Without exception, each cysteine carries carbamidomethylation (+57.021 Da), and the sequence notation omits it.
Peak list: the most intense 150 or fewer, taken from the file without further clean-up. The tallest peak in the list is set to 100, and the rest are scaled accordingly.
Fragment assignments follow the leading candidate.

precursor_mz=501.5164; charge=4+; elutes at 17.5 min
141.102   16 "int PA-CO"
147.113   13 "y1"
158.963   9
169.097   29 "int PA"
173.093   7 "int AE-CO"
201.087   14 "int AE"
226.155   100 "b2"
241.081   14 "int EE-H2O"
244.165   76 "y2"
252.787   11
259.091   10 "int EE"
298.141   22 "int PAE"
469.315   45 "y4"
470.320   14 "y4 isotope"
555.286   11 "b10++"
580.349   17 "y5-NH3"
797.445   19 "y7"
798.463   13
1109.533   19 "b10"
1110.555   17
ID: KPKPAEEEEAPAEQPKPK
Probability: 0.90
Calculated monoisotopic mass: 2002.0371 Da
Precursor error: -0.3 ppm
Cleavages seen: 6 of 17
Protein's organism: Madurella mycetomatis
Order taken from the database: K1-P2, K3-A10, A12-Q14, P15-K16

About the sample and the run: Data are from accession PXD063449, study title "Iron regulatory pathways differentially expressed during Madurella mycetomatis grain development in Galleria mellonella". The sample was taken from Madurella mycetomatis. Proteins were cut into peptides with trypsin. These are HCD spectra acquired on Q Exactive.